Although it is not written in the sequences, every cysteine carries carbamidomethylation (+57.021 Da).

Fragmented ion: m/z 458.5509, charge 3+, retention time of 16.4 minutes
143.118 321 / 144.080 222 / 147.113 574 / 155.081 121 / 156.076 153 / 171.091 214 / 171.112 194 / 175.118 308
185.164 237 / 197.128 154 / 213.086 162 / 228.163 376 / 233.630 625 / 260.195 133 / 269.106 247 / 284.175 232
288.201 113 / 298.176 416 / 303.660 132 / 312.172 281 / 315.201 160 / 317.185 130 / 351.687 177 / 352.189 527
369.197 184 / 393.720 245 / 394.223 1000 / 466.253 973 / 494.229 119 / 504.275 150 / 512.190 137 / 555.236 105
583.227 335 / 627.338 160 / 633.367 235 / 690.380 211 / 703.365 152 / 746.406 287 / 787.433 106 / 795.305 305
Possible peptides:
* MHENAPDLPGHR - 99%
Modified residues: none | Molecular formula: C57H88N20O18S | Calculated monoisotopic mass: 1372.6306 Da | Intensity explained: 32% | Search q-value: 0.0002 | Stretches of unproven order: M1-H2, E3-N4, P6-D7
Fragment annotation: y1 (175.118), y2 (312.172), y3 (369.197), y4 (466.253), y4++ (233.630), b2 (269.106), b4 (512.190), b5 (583.227), b7 (795.305), a5 (555.236)

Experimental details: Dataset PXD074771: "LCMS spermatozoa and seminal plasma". Species sampled: Equus caballus. Paired proteomic comparison of seminal plasma and spermatozoa fractions obtained from the same ejaculates of adult stallions. The aim is to compare abundance-based functional specialization between the two semen compartments. Sample conditions: material: spermatozoa (semen pellet). The proteins were cleaved with trypsin. Fragmentation by HCD; spectra measured on Q Exactive HF.